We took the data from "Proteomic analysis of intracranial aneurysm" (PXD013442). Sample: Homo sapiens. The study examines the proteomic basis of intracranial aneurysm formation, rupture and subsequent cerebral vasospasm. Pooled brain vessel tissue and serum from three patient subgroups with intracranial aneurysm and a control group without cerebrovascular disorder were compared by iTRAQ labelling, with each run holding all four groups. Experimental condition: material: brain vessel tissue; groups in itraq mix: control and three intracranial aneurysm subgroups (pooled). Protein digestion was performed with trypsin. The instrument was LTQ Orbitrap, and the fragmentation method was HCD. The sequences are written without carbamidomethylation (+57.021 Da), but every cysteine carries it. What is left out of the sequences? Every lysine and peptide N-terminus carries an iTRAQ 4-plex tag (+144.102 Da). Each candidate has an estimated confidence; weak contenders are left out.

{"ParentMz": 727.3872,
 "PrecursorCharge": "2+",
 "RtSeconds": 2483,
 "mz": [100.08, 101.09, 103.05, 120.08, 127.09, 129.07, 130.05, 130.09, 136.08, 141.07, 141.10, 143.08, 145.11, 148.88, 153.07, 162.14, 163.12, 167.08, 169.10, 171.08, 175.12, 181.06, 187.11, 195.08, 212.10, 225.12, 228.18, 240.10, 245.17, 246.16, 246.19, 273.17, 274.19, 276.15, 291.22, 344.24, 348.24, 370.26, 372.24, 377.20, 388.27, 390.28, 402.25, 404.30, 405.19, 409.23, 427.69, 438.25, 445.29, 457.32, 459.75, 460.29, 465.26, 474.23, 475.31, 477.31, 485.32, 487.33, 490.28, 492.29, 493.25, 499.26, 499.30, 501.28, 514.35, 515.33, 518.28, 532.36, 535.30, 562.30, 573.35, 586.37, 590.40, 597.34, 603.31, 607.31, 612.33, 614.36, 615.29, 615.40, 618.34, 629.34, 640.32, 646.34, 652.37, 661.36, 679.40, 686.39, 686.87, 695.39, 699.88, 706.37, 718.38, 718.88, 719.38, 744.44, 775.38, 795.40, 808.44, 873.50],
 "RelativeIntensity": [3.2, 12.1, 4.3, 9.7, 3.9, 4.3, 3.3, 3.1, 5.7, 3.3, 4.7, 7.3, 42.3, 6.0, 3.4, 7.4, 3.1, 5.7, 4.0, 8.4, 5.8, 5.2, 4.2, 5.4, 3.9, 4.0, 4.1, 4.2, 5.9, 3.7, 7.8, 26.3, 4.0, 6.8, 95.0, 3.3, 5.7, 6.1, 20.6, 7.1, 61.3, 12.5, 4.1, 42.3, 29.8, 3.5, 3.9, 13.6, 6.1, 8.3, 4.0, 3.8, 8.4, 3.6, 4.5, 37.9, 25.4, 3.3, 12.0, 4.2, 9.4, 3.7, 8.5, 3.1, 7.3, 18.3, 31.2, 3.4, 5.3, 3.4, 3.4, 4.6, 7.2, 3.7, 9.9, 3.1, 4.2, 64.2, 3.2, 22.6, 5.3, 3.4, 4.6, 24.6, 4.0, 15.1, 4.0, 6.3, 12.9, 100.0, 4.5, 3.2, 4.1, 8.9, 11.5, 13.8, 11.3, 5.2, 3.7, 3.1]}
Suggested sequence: MELQEM[+15.9949]QLK
Confidence: 50%
Other candidates: MEIQEM[+15.9949]QLK (confidence 50%)
Leucine and isoleucine cannot be told apart here.
Assigned peaks under the best match: 145.11 intact tag, 274.19 y(1)-NH3+, 276.15 b(1)+, 291.22 y(1)+, 377.20 a(2)+, 404.30 y(2)+, 405.19 b(2)+, 459.75 y(6)-H2O++, 490.28 a(3)+, 514.35 y(3)-H2O+, 515.33 y(3)-NH3+, 518.28 b(3)+, 532.36 y(3)+, 618.34 a(4)+, 646.34 b(4)+, 679.40 y(4)+, 695.39 p-CH4SO++, 718.38 p-H2O++, 718.88 p-NH3++, 719.38 p-NH3++ 13C, 744.44 y(5)-CH4SO+, 775.38 b(5)+, 808.44 y(5)+